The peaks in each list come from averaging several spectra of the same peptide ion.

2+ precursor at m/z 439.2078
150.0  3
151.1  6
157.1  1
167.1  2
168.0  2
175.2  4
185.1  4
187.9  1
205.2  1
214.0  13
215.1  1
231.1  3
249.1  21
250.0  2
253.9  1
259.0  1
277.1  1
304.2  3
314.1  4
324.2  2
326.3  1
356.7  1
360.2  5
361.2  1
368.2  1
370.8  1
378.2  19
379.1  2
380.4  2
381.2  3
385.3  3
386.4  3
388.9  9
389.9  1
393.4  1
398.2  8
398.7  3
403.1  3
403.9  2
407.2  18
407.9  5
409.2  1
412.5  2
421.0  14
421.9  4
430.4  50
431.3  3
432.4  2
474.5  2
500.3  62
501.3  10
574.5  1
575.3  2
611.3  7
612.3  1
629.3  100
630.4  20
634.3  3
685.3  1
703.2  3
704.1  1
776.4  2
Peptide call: TM(ox)EPVER, high
Mods: oxidation on M2
Chemical formula: C35H60N10O14S
Share of listed intensity explained: 70%
Bonds covered: 5 of 6
Protein: Probable heat shock protein ssa2 (ssa2, O59855)
Location: 311-317
Interpreted peaks:
150.0  3 = ?
151.1  6 = ?
157.1  1 = ?
167.1  2 = ?
168.0  2 = ?
175.2  4 = y1+
185.1  4 = ?
187.9  1 = ?
205.2  1 = ?
214.0  13 = ?
215.1  1 = ?
231.1  3 = b2-H2O+
249.1  21 = b2+
250.0  2 = ?
253.9  1 = ?
259.0  1 = ?
277.1  1 = ?
304.2  3 = y2+
314.1  4 = ?
324.2  2 = ?
326.3  1 = ?
356.7  1 = ?
360.2  5 = b3-H2O+
361.2  1 = b3-H2O+ 13C
368.2  1 = ?
370.8  1 = ?
378.2  19 = b3+
379.1  2 = b3+ 13C
380.4  2 = ?
381.2  3 = ?
385.3  3 = y3-H2O+
386.4  3 = ?
388.9  9 = y6++
389.9  1 = ?
393.4  1 = ?
398.2  8 = ?
398.7  3 = ?
403.1  3 = ?
403.9  2 = ?
407.2  18 = ?
407.9  5 = ?
409.2  1 = ?
412.5  2 = ?
421.0  14 = ?
421.9  4 = ?
430.4  50 = precursor-H2O++
431.3  3 = ?
432.4  2 = ?
474.5  2 = ?
500.3  62 = y4+
501.3  10 = y4+ 13C
574.5  1 = ?
575.3  2 = ?
611.3  7 = y5-H2O+
612.3  1 = ?
629.3  100 = y5+
630.4  20 = y5+ 13C
634.3  3 = ?
685.3  1 = ?
703.2  3 = b6+
704.1  1 = b6+ 13C
776.4  2 = y6+

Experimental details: The sample derives from Schizosaccharomyces pombe. MS2 fragmentation method: CID. Fragment m/z values are accurate only to about 0.5.